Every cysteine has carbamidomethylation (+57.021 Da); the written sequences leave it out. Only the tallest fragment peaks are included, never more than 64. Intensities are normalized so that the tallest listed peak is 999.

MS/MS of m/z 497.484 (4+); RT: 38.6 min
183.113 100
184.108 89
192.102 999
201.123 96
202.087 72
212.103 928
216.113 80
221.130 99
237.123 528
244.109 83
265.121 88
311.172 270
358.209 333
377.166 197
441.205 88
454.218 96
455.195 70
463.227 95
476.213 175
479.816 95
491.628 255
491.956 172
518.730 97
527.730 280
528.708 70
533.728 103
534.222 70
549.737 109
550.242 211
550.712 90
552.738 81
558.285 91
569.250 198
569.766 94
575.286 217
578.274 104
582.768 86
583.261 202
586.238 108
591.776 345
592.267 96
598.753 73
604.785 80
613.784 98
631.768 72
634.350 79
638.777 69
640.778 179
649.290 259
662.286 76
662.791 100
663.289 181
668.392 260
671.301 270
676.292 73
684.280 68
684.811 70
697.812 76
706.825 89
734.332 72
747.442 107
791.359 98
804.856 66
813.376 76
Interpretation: YTPNVADATEAQIQQATK plus a calcium ion in place of two protons (+37.947 Da), site not determined
Probability correct: 0.40
Assignments: 237.123 a2, 671.301 y12^2+, 311.172 internal-PNV, 575.286 b5, 476.213 b4, 578.274 y10^2+, 662.791 y12-NH3^2+, 613.784 y11^2+, 569.766 y10-NH3^2+, 558.285 y5-NH3, 706.825 y13^2+, 265.121 b2, 604.785 y11-H2O^2+, 697.812 y13-H2O^2+, 813.376 y15^2+, 662.286 y12-H2O^2+, 804.856 y15-NH3^2+

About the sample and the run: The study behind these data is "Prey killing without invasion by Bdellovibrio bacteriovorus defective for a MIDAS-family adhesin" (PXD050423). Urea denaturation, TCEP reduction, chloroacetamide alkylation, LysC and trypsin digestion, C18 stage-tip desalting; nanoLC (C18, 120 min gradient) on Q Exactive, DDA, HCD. Conditions of this sample: organism: Escherichia coli prey with Bdellovibrio bacteriovorus predator; strain: B. bacteriovorus HD100 Δbd0875 on E. coli S17-1; material: empty bdelloplasts enriched by Percoll gradient; genotype: predator deletion of bd0875 (MIDAS adhesin). Proteins were cut into peptides with trypsin. Setup: Q Exactive, HCD.